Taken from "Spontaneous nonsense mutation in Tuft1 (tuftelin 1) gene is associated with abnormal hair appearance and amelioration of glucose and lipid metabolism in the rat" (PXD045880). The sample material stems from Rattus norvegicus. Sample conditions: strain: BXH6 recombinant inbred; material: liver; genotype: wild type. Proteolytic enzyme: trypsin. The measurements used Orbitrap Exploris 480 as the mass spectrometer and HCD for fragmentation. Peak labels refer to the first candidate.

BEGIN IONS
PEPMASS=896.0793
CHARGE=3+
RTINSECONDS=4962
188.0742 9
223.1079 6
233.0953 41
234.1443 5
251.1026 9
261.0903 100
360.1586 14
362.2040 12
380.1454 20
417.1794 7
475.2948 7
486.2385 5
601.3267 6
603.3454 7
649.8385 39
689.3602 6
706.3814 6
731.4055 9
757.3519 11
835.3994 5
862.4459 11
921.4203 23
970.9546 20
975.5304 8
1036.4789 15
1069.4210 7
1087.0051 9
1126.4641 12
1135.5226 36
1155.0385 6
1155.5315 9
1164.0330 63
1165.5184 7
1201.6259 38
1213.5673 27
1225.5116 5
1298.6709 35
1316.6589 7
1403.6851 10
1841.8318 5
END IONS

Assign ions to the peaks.
* 234.1443 = y2
* 362.2040 = y4
* 475.2948 = y5
* 603.3454 = y6
* 731.4055 = y7
* 862.4459 = y8
* 975.5304 = y9
* 1201.6259 = y11
* 1316.6589 = y12
* 1403.6851 = y13
* 835.3994 = y15^2
* 1841.8318 = y17
* 921.4203 = y17^2
* 970.9546 = y18^2
* 1036.4789 = y19^2
* 1087.0051 = y20^2
* 1135.5226 = y21^2
* 1164.0330 = y22^2
* 1213.5673 = y23^2
* 261.0903 = b2
* 360.1586 = b3
* 417.1794 = b4
* 1155.0385 = y22-18^2
* 1155.5315 = y22-17^2
* 233.0953 = a2
* 486.2385 = internal PTMVG

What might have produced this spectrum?
1) MEVGPTMVGDEHSDPELMQQLGASK [99%]

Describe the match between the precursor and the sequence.
Referenced to the computed m/z of 896.0768, the error is +2.8 ppm.

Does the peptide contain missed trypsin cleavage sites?
It has none.

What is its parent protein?
GTP cyclohydrolase 1 feedback regulatory protein (Gchfr, P70552), residues 12 to 36.